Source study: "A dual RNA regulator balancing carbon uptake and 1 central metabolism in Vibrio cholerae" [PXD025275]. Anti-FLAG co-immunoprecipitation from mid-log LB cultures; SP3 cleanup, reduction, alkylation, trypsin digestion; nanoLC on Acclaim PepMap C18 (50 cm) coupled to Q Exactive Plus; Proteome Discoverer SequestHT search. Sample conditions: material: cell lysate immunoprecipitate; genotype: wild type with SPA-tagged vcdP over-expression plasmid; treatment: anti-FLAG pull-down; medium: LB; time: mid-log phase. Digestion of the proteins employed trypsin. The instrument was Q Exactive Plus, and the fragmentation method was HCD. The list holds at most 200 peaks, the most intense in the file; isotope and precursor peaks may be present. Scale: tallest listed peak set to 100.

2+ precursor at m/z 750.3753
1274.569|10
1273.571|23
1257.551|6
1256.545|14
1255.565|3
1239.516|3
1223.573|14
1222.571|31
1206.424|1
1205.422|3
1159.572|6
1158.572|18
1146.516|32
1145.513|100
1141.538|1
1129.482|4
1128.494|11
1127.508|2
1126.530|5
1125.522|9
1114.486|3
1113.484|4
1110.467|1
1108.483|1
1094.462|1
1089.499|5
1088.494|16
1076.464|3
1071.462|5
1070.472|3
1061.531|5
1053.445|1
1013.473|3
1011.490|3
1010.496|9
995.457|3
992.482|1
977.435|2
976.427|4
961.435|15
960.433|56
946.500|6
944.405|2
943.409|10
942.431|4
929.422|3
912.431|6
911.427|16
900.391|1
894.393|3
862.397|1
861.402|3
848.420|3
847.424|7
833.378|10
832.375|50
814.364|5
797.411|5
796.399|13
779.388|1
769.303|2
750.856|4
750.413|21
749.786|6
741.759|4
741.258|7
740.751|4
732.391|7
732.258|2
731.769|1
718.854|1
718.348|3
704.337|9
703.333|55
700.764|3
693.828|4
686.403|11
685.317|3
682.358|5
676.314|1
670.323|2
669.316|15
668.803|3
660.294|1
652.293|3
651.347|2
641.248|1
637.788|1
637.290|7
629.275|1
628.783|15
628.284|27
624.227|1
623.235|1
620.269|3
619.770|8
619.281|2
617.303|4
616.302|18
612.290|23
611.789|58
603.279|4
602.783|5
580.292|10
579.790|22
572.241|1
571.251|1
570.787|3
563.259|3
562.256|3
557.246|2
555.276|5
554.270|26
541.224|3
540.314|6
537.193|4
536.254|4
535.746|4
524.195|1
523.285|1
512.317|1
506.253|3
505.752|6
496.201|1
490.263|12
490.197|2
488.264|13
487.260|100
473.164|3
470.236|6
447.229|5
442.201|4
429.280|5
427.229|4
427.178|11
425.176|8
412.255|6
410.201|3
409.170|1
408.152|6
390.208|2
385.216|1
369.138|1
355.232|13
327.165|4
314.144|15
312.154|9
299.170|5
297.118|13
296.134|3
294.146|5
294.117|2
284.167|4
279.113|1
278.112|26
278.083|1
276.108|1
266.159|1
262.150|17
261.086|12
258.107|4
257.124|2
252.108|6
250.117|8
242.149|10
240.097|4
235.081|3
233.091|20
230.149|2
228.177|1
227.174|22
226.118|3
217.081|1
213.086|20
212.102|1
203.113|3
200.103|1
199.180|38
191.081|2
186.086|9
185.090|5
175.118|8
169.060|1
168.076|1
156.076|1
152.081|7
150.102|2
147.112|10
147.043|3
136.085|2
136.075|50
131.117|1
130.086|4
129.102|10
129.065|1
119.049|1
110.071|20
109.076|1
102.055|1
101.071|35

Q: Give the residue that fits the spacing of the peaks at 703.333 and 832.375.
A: The match is glutamate (E): gap 129.042, residue mass 129.043.

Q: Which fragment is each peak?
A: y1 175.118 | y2 262.150 | y3 390.208 | y4 487.260 | y5 616.302 | y6 703.333 | y7 832.375 | y8 960.433 | y9 1088.494 | y10 1145.513 | y11 1273.571 | y11++ 637.290 | y12++ 693.828 | b2 227.174 | b3 355.232 | b4 412.255 | b5 540.314 | y4-NH3 470.236 | y6-H2O 685.317 | y7-H2O 814.364 | y8-H2O 942.431 | y8-NH3 943.409 | y9-H2O 1070.472 | y9-NH3 1071.462 | y9-H2O++ 535.746 | y10-H2O 1127.508 | y10-NH3 1128.494 | y11-H2O 1255.565 | y11-NH3 1256.545 | y11-H2O++ 628.284 | b5-NH3 523.285 | b6-NH3 651.347 | a2 199.180 | a5 512.317 | QG internal 186.086 | ES internal 217.081 | PQ internal 226.118 | QE-H2O internal 240.097 | LQ internal 242.149 | QQ internal 257.124 | QE internal 258.107 | LQG internal 299.170 | QGQ internal 314.144 | LQGQ internal 427.229 | QGQQ internal 442.201 | imm(Q) 101.071 | imm(E) 102.055 | b2 M+1 228.177 | y4 M+1 488.264 | y5 M+1 617.303 | y11-H2O++ M+1 628.783 | y11++ M+1 637.788 | y6 M+1 704.337 | y7 M+1 833.378 | y8-NH3 M+1 944.405 | y8 M+1 961.435 | y9 M+1 1089.499 | y10 M+1 1146.516 | y11-NH3 M+1 1257.551 | y11 M+1 1274.569

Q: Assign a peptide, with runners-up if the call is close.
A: LLQGQQESEPQSR (very high, 99%)